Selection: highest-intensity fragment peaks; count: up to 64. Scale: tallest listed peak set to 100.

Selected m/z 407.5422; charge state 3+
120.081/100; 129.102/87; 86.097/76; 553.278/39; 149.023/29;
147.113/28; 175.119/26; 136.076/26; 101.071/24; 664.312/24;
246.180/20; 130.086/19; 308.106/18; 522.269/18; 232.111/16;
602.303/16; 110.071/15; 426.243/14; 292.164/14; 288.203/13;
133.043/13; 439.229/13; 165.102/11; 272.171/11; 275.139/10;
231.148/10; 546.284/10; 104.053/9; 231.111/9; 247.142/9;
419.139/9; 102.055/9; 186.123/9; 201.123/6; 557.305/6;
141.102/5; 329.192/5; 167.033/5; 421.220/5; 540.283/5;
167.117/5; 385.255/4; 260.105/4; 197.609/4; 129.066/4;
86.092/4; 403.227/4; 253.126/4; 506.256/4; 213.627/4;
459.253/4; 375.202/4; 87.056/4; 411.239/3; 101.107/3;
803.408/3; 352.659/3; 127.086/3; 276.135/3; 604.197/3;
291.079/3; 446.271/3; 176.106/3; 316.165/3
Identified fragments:
147.113 y1
246.180 y2
553.278 y4
292.164 b2
439.229 b3
540.283 b4
129.102 y1-H2O
130.086 y1-NH3
664.312 y5-NH3
275.139 b2-NH3
421.220 b3-H2O
522.269 b4-H2O
101.107 a1
411.239 a3
101.071 imm Q
120.081 imm F
133.043 imm C(cam)
136.076 imm Y
Match: KYFTQFC(+57.02)VK (firm, 99%)
Mods: carbamidomethylation on C7 | Formula: C58H85N13O14S | Precursor error: -1.0 ppm | Explained intensity: 51% | Backbone bonds with an ion: 6 of 8 | Protein: Vacuolar protein sorting-associated protein 53 homolog (VPS53, Q5VIR6) | Species: Homo sapiens

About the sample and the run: Derived from Homo sapiens. Conditions of this sample: material: cultured cells; fraction: HILIC fraction 13. Digestion was done with trypsin. Ions fragmented via HCD.